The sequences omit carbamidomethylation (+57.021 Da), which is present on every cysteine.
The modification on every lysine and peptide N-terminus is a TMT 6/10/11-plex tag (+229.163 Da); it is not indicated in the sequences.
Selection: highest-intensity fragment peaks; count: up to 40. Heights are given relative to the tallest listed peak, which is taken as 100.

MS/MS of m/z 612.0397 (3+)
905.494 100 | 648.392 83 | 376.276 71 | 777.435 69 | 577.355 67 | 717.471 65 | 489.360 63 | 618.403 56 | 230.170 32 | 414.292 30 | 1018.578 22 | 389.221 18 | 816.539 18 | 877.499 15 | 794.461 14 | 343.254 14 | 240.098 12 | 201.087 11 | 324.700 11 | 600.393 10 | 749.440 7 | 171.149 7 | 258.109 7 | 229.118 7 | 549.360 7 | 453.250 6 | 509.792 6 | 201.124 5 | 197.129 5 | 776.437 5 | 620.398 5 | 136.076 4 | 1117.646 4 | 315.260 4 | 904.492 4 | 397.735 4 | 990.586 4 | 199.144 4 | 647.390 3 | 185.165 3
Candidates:
#1 LAYAEQLVVELK | 99%
PTMs: only the fixed ones | Chemical formula: C80[13C]8H146N16[15N]2O23 | Calculated monoisotopic mass: 1833.1017 Da | Precursor mass error: -2.4 ppm | Cleavages seen: 11 of 11 | Source protein: Golgin subfamily B member 1 (GOLGB1, Q14789) | Protein positions: 54-65 | Organism: Homo sapiens | Measured neutral mass: 1833.097 Da | Order not fixed by the main ion series: none
Annotation: 136.076 Y immonium; 171.149 int. VV-28; 199.144 int. VV; 201.087 int. AE; 201.124 int. VE-28; 229.118 int. VE; 230.170 cleaved tag; 240.098 int. EQ-18; 258.109 int. EQ; 315.260 a1; 343.254 b1; 376.276 y1; 414.292 b2; 489.360 y2; 549.360 a3; 577.355 b3; 600.393 y3-18; 618.403 y3; 620.398 a4; 648.392 b4; 717.471 y4; 749.440 a5; 777.435 b5; 816.539 y5; 877.499 a6; 905.494 b6; 990.586 a7; 1018.578 b7; 1117.646 b8

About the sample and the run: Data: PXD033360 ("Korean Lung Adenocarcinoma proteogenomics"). Biological source: Homo sapiens. Sample details: material: lung tissue; clinical group: never-smoker lung adenocarcinoma without EGFR or ALK alteration; extract: tryptic peptides, high-pH reversed-phase fraction, global proteome; fraction: 10. Digestion of the proteins employed trypsin. Recorded with HCD fragmentation (instrument: Q Exactive).